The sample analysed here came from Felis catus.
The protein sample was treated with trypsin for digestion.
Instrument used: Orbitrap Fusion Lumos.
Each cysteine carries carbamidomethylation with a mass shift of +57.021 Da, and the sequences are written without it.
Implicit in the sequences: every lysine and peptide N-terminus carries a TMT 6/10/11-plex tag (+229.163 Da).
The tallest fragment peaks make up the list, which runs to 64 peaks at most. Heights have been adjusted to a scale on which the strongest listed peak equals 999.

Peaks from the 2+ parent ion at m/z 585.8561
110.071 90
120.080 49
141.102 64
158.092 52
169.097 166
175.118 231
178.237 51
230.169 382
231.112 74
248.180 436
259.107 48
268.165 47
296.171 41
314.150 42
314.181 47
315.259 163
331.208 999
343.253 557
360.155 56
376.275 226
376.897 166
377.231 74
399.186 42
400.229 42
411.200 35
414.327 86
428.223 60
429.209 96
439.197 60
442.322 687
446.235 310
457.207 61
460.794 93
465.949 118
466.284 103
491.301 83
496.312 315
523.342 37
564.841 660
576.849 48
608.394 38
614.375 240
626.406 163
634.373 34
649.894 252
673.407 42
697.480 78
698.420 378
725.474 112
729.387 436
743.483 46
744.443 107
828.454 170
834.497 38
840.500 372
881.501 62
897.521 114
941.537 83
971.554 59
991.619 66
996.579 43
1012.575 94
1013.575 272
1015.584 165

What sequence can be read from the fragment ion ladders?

The precursor sits at m/z 585.8561 with charge 2+, so the neutral mass is 1169.698 Da.

y ladder, read from the C-terminal end, beginning with water plus a proton (19.018):
y1 175.118: +156.100 = R
y 331.208: +156.090 = a mass that would fit R, or G + V
y 446.235: +115.027 = a gap consistent with D
y 729.387: +283.152 = a mass that would fit P + W
y 828.454: +99.067 = V
Delta (MH+ - last y): 342.25 = L/I with the terminal +229.16

Stepping through the b ions from the N-terminus, beginning from a proton (1.007):
b1 343.253: +342.246 = L/I with the terminal +229.16
b2 442.322: +99.069 = V
b4 626.406: +184.084 = a mass that would fit P + S
b5 725.474: +99.068 = V
b6 840.500: +115.026 = a gap consistent with D
b7 897.521: +57.021 = G
Between the last b ion and the whole peptide (MH+ - H2O): 255.17 = a mass that would fit R + V

b 897.521 plus y 175.118 differs from the neutral mass plus two protons by 99.07 = V

So far the sequence reads LV<184.084>V<115.026>GVR, with masses in place of the unread parts. L = Leu or Ile.

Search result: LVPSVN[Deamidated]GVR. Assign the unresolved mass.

The gap of 184.084 is PS, calculated 184.085.
The gap of 115.026 is N[Deamidated], calculated 115.027.
The peptide's calculated mass is 1169.697 Da.

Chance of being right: 0.99
What each peak is: y_1-NH3 at 158.092, y_1 at 175.118, tag ion at 230.169, y_3-NH3 at 314.181, a_1 at 315.259, y_3 at 331.208, b_1 at 343.253, int PSVN[Deamidated] at 399.186, a_2 at 414.327, y_4-H2O at 428.223, y_4-NH3 at 429.209, b_2 at 442.322, y_4 at 446.235, prec-H2O 2+ at 576.849, b_4-H2O at 608.394, b_4 at 626.406, a_5 at 697.480, b_5 at 725.474, y_7 at 729.387, y_8 at 828.454, b_6 at 840.500, b_7 at 897.521